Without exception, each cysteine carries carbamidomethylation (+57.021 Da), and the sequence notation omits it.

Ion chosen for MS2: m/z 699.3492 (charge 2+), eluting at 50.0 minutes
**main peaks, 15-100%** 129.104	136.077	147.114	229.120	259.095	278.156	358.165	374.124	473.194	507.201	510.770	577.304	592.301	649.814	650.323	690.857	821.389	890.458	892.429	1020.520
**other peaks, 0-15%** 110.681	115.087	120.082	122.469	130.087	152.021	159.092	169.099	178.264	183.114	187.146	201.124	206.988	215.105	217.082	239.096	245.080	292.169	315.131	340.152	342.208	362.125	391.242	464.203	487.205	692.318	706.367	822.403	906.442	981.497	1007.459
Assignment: VDYKADEWLMK (0.99)
Modifications: none | Molecular formula: C64H96N14O19S | Theoretical neutral mass: 1396.6697 Da | Error: +10.1 ppm | Share of listed intensity explained: 56% | Bond coverage: 9 of 10 | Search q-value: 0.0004 | Stretches of unproven order: E7-W8
Annotation: y1-H2O at 129.104; y7 at 892.429; imm. Y at 136.077; y2 at 278.156; y1 at 147.114; y9^2 at 592.301; y8^2 at 510.770; y8 at 1020.520; y10^2 at 649.814; b5 at 577.304; y6 at 821.389; b2 at 215.105; y3 at 391.242; y5 at 706.367; b8 at 1007.459; int. DE at 245.080; y1-NH3 at 130.087; int. YK at 292.169; imm. W at 159.092

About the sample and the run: Sample: Homo sapiens. The sample: strain: HEK293T; material: cells; extract: anti-Flag M2 immunoprecipitate, SDS-PAGE gel; method: LCQ Classic ion trap MS/MS. Digested with trypsin. For these spectra the fragmentation method was HCD.